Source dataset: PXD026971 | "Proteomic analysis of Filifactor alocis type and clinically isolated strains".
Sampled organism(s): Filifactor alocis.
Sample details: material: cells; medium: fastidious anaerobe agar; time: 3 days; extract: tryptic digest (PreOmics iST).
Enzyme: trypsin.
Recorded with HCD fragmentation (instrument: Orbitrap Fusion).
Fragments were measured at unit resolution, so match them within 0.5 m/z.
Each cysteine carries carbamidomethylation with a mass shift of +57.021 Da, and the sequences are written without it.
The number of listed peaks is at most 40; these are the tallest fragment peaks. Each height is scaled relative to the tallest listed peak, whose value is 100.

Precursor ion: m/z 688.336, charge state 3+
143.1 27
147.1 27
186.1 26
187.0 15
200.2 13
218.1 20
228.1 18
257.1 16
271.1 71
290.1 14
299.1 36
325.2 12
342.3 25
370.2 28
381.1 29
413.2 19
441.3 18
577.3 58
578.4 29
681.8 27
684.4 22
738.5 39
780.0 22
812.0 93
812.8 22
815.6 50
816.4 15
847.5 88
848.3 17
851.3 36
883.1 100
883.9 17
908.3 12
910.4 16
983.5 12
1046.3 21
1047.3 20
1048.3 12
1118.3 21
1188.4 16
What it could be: {"AGGLAAFIDAEHAM[Oxidation]DPVYAK": "99%"}
Mods: oxidation on M14 | Monoisotopic mass: 2061.9830 Da | Explained intensity: 61% | Bonds covered: 11 of 19 | Taxon: Filifactor alocis
Matched peaks: [(883.1, "y16++"), (812.0, "y14++"), (847.5, "y15++"), (271.1, "a4"), (577.3, "y5"), (738.5, "y13++"), (299.1, "b4"), (381.1, "y3"), (578.4, "y5 iso1"), (370.2, "b5"), (147.1, "y1"), (681.8, "y12++"), (186.1, "b3"), (218.1, "y2"), (413.2, "a6"), (441.3, "b6"), (910.4, "y8")]